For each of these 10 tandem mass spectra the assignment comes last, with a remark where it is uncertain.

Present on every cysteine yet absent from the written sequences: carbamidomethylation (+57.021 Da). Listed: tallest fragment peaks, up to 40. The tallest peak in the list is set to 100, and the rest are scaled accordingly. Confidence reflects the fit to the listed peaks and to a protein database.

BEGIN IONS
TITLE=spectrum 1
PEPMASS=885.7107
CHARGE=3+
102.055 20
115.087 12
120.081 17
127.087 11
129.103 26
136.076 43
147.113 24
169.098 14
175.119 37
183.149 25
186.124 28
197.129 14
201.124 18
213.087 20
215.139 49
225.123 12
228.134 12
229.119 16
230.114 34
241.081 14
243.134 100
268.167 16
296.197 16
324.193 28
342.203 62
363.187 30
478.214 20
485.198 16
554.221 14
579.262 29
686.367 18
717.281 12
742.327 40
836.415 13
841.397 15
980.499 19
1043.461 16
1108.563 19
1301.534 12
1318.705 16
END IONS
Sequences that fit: unknown

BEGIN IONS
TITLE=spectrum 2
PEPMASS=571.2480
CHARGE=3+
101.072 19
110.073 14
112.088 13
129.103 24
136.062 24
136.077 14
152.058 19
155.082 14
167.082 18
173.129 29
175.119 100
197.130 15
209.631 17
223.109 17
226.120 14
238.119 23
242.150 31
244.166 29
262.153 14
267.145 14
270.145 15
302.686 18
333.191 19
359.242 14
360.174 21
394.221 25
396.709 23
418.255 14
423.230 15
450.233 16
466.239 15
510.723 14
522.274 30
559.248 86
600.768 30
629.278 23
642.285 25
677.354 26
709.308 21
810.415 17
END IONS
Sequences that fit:
1) GALATT(ph)PGEDADDSRR 0.95
Molecular formula: C64H107N22O31P | Monoisotopic mass: 1710.7210 Da | Precursor mass error: +0.7 ppm | Intensity explained: 39% | Bond coverage: 7 of 15 | Order not shown by the fragments: G1-L3, A4-T6, G8-D10, A11-D12, S14-R15
Fragment ions:
a2: 101.07
imm R-NH3: 112.09
y1: 175.12
y3(2+): 209.63
b3: 242.15
y4(2+): 267.15
y6(2+): 360.17
y3: 418.26
y9(2+): 510.72
y10(2+): 559.25
y11-H3PO4(2+): 600.77

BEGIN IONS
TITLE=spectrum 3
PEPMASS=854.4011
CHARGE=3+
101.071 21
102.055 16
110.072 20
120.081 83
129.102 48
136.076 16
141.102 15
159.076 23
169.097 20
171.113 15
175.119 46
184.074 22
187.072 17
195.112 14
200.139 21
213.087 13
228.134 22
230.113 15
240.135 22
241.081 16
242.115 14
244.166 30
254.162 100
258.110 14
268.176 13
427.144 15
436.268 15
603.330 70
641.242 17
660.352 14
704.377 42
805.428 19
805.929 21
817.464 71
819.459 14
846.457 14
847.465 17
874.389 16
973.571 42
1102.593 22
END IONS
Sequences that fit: unknown

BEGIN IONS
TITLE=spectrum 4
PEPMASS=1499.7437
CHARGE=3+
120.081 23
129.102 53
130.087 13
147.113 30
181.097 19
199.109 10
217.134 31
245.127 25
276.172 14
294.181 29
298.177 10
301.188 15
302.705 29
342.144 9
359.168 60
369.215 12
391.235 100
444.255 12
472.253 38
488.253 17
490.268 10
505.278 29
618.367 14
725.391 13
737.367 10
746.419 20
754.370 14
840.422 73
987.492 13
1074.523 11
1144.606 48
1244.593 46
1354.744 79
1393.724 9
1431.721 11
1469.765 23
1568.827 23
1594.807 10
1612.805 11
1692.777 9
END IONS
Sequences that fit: none found

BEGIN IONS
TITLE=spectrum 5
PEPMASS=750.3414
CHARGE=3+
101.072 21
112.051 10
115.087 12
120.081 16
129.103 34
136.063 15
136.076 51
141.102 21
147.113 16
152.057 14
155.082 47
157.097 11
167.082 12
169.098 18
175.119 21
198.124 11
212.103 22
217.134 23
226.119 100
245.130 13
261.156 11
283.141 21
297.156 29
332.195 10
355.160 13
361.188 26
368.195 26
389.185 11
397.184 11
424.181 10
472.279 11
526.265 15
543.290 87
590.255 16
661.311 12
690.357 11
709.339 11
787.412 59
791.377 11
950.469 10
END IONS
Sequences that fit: no confident match

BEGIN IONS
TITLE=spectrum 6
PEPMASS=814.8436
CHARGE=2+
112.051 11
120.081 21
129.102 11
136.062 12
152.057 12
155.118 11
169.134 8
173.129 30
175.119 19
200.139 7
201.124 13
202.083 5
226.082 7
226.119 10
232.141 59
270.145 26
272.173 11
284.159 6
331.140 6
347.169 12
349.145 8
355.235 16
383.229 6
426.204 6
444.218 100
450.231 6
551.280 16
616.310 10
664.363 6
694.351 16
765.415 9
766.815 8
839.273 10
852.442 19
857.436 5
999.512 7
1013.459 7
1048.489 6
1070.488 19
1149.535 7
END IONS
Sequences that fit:
1) SSSSS(ph)NFSTITTSSR 0.30
2) SSSS(ph)SNFSTITTSSR 0.30
3) S(ph)SSSSNFSTITTSSR 0.15
4) SSS(ph)SSNFSTITTSSR 0.10
Fragment ions for the leading candidate:
imm F: 120.08
y1: 175.12
y4: 450.23
y5: 551.28
y6: 664.36
y7: 765.42
y8: 852.44
y9: 999.51

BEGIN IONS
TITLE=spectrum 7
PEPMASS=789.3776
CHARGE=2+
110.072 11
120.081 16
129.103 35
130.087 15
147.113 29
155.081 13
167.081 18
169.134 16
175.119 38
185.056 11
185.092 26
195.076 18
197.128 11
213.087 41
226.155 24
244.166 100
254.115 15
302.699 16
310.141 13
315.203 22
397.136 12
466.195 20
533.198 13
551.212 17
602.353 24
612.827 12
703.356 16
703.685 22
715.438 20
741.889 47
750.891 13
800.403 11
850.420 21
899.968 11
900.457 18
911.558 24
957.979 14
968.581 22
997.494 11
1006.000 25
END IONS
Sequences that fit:
1) ETDS(ph)PGPVLSSLAPK 0.95
Molecular formula: C65H109N16O27P | Monoisotopic mass: 1576.7386 Da | Precursor mass error: +1.3 ppm | Intensity explained: 41% | Bond coverage: 7 of 14 | Order not shown by the fragments: E1-P5, P7-V8, S10-L12
Fragment ions:
y1-H2O: 129.10
y1-NH3: 130.09
y1: 147.11
b2-H2O: 213.09
y2-H2O: 226.16
y2: 244.17
y3: 315.20
y6: 602.35
y7: 715.44
y9: 911.56
y10: 968.58

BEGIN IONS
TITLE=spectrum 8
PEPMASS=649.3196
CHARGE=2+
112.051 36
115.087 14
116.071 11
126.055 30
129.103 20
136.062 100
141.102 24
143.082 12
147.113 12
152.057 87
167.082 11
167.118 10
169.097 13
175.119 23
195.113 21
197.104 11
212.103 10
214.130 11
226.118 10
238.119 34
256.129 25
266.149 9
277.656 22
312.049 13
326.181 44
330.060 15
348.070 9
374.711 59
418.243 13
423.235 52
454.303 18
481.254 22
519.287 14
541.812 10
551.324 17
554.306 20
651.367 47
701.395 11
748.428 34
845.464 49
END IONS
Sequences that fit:
1) VS(ph)SVPPPPPGQR 0.80
2) VSS(ph)VPPPPPGQR 0.15
Fragment ions for the leading candidate:
b2-H3PO4: 169.10
y1: 175.12
b3-H3PO4: 256.13
y6(2+): 326.18
y7(2+): 374.71
y8(2+): 423.24
y5: 554.31
y6: 651.37
y8: 845.46

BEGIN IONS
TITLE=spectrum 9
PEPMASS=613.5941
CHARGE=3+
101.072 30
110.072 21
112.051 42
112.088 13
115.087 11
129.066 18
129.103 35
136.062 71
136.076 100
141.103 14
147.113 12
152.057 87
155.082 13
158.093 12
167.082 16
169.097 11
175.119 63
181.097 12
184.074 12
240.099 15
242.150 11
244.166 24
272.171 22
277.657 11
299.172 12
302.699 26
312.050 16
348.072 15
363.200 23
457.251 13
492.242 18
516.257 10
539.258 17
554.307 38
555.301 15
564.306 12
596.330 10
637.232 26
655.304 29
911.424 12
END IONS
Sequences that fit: no reliable match

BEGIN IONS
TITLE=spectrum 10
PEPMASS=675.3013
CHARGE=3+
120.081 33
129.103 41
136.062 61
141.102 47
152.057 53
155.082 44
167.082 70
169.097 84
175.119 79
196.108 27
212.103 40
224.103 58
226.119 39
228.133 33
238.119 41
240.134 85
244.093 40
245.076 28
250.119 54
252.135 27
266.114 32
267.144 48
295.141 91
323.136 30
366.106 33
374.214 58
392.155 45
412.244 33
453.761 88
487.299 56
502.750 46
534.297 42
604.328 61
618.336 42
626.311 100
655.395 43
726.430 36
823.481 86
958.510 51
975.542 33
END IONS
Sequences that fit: unidentified

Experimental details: The sample material stems from Neurospora crassa. The study asks how Neurospora crassa changes protein phosphorylation in the first minutes after sensing plant cell wall-related sugars. Sucrose-grown wild-type mycelium was starved briefly, then shifted for 2 min to D-galacturonic acid plus L-rhamnose, D-glucose, D-xylose, cellobiose or glucomannodextrins, or kept for 1 h without carbon, with 4 biological replicates. Global proteome and IMAC-enriched phosphoproteome were measured label-free. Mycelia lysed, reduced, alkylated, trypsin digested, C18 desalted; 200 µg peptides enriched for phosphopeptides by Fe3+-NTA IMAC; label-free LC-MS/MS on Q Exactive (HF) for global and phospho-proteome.